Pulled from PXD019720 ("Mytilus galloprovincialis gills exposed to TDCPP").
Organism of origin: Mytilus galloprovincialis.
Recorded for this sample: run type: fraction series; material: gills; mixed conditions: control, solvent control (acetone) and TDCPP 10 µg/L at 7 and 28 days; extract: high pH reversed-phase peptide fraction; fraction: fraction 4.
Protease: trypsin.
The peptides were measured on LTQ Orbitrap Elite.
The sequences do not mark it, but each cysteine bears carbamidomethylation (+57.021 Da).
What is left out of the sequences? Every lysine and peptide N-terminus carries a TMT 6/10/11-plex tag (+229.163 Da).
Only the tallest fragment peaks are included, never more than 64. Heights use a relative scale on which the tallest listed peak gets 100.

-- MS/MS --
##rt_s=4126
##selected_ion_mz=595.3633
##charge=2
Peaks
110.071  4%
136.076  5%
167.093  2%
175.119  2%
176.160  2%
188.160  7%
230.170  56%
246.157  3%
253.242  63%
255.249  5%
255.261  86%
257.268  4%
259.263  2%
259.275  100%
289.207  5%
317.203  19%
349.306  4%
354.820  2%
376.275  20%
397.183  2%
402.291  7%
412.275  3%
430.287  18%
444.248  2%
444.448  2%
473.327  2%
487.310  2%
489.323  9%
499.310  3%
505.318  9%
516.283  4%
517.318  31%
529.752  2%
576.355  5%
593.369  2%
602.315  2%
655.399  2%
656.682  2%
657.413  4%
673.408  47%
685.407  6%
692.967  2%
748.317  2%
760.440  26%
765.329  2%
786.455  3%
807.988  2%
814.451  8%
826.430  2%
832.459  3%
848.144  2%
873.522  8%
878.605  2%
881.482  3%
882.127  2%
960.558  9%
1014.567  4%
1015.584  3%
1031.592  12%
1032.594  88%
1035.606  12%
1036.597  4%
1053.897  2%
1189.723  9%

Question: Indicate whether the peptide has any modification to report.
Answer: No reportable modification.

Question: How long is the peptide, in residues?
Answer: It contains 7 residues.

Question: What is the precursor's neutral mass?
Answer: 1188.712 Da = 2 × (m/z − 1.00728).

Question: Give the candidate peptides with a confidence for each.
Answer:
1. SLSPAEK | 99%

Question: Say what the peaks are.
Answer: 230.170 = whole tag; 289.207 = a1; 317.203 = b1; 376.275 = y1; 402.291 = a2; 412.275 = b2-H2O; 430.287 = b2; 487.310 = y2-H2O; 489.323 = a3; 499.310 = b3-H2O; 505.318 = y2; 517.318 = b3; 576.355 = y3; 655.399 = y4-H2O; 657.413 = a5; 673.408 = y4; 685.407 = b5; 760.440 = y5; 786.455 = a6; 814.451 = b6; 873.522 = y6; 1189.723 = precursor